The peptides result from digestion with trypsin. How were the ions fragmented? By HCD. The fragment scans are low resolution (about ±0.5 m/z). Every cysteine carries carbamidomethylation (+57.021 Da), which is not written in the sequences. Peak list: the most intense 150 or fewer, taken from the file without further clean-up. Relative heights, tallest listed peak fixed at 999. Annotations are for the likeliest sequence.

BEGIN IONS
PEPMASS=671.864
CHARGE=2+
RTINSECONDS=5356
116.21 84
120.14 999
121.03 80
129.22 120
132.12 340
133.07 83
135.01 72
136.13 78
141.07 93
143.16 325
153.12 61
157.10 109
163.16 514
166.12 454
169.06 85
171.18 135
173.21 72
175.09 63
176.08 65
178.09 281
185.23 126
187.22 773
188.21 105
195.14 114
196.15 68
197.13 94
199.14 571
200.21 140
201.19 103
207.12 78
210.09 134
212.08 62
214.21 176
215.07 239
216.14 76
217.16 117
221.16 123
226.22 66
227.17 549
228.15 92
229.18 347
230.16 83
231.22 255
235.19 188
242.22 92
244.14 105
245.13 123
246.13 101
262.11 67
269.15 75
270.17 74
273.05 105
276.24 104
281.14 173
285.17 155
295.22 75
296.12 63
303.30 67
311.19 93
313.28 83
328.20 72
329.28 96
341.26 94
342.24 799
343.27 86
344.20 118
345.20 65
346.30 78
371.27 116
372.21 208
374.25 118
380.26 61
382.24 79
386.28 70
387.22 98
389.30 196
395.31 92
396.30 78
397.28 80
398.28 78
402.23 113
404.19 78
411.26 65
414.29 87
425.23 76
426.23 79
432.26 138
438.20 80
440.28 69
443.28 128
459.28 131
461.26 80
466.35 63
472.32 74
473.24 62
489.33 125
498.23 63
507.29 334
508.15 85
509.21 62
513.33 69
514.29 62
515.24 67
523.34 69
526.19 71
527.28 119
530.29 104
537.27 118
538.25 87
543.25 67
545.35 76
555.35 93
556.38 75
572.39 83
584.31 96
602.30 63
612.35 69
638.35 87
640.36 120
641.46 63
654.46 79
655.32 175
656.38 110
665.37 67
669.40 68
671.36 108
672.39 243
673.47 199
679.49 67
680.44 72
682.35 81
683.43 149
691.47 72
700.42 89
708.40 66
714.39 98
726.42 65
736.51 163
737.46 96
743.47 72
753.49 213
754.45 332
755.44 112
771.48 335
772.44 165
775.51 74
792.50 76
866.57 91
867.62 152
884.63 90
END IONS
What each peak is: 132.12 = y1+; 231.22 = y2+; 346.30 = y3+; 459.28 = y4+; 771.48 = y7+; 171.18 = b2+; 329.28 = b4+; 443.28 = b5+; 700.42 = b7+; 328.20 = y3-H2O+; 153.12 = b2-H2O+; 210.09 = b3-H2O+; 311.19 = b4-H2O+; 425.23 = b5-H2O+; 426.23 = b5-NH3+; 682.35 = b7-H2O+; 866.57 = b9-H2O+; 143.16 = a2+; 572.39 = y5+ or b6+; 772.44 = y7+ iso1
First choice: GIGTNEQAIIDVL
Confidence: very strong, 98%
Mods: none | Calculated monoisotopic mass: 1341.7140 Da | Explained intensity: 14% | Cleavages seen: 9 of 12 | Neutral mass: 1341.713 Da | Residues the ladder does not order: G1-I2, G3-T4, A8-I9